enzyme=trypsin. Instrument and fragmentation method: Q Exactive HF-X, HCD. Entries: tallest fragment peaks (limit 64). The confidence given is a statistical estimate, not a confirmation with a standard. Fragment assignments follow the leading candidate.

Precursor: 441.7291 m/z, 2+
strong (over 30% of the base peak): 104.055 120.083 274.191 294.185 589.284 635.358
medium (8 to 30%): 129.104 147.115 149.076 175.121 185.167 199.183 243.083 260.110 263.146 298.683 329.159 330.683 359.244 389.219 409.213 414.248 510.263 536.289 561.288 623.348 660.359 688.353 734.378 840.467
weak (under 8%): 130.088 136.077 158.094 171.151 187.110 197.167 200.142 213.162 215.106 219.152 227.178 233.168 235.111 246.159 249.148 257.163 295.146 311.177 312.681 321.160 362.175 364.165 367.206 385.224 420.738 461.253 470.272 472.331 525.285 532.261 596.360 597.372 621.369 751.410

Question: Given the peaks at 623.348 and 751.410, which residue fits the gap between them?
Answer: Taking the difference yields 128.062, in agreement with glutamine (Q), residue mass 128.059.

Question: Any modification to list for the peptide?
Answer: Yes, this peptide has deamidation on N5.

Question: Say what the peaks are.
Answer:
104.055 → imm. M
120.083 → imm. F
129.104 → y1-H2O
130.088 → y1-NH3
147.115 → y1
243.083 → b2-NH3
260.110 → b2
294.185 → y2
367.206 → y6-H2O 2+
409.213 → y3
510.263 → y4
623.348 → y5
734.378 → y6-NH3
751.410 → y6

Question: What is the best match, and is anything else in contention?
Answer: MQLTN(+0.98)FK
Est. probability: 99%

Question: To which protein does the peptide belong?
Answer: Uncharacterized protein (C122C_1073, A0ABM9V6P6, Leuconostoc gasicomitatum), residues 1 to 7.

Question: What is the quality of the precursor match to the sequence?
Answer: The mass error is +13.5 ppm, as the calculated m/z is 441.7231.